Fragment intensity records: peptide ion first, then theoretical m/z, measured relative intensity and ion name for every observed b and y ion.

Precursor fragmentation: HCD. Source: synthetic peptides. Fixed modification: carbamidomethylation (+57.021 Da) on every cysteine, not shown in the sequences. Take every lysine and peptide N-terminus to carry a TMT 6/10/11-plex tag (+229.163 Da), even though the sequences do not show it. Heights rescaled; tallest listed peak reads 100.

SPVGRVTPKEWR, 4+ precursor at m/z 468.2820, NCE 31
175.119=7 (y1)
315.522=1 (y5+++)
317.202=6 (b1)
361.198=40 (y2)
363.727=8 (b5++)
460.962=8 (b9+++)
472.779=9 (y5++)
503.977=100 (b10+++)
513.323=4 (b3)
518.642=3 (y11+++)
523.303=6 (y6++)
566.003=12 (b11+++)
570.345=2 (b4)
572.837=8 (y7++)

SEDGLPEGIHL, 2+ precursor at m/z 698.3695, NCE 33
269.161=100 (y2)
317.202=2 (b1)
382.245=3 (y3)
439.266=10 (y4)
446.245=3 (b2)
561.272=20 (b3)
568.309=1 (y5)
618.293=8 (b4)
632.822=39 (b10++)
665.362=16 (y6)
731.377=63 (b5)
828.430=2 (b6)
835.467=5 (y8)
957.473=13 (b7)
1014.494=40 (b8)
1127.578=54 (b9)

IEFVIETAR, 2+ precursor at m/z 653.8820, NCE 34
175.119=96 (y1)
246.156=10 (y2)
343.254=56 (b1)
347.204=70 (y3)
472.297=59 (b2)
476.246=16 (y4)
589.330=9 (y5)
619.365=38 (b3)
688.399=21 (y6)
718.434=100 (b4)
831.518=59 (b5)
835.467=48 (y7)
960.560=66 (b6)
964.510=81 (y8)
1061.608=21 (b7)
1132.645=16 (b8)

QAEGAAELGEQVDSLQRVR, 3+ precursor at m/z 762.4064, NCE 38
175.119=56 (y1)
215.648=2 (y3++)
274.187=18 (y2)
336.219=3 (y5++)
358.229=54 (b1)
379.735=65 (y6++)
429.266=28 (b2)
437.249=3 (y7++)
486.783=2 (y8++)
550.812=7 (y9++)
558.308=34 (b3)
615.330=71 (b4)
643.844=3 (y11++)
671.431=2 (y5)
686.367=100 (b5)
700.386=10 (y12++)
757.404=72 (b6)
758.463=30 (y6)
764.908=1 (y13++)
800.426=2 (y14++)
835.945=1 (y15++)
864.455=6 (y16++)
873.490=6 (y7)
886.447=79 (b7)
928.977=2 (y17++)
964.495=5 (y18++)
972.559=4 (y8)
999.531=10 (b8)
1006.516=2 (b17++)
1056.050=3 (b18++)
1056.552=12 (b9)
1100.617=2 (y9)
1185.595=7 (b10)
1229.660=1 (y10)
1286.681=4 (y11)
1313.653=1 (b11)
1399.765=2 (y12)
1527.749=2 (b13)

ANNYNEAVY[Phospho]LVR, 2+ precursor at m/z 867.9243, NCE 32
175.119=100 (y1)
274.187=11 (y2)
301.207=56 (b1)
387.271=16 (y3)
415.250=17 (b2)
529.293=19 (b3)
630.301=10 (y4)
692.357=14 (b4)
800.407=26 (y6)
806.399=19 (b5)
929.449=9 (y7)
935.442=29 (b6)
1006.479=37 (b7)
1043.492=15 (y8)
1105.548=23 (b8)
1206.555=18 (y9)
1320.598=12 (y10)
1348.577=10 (b9)
1434.641=15 (y11)
1461.661=8 (b10)
1560.730=24 (b11)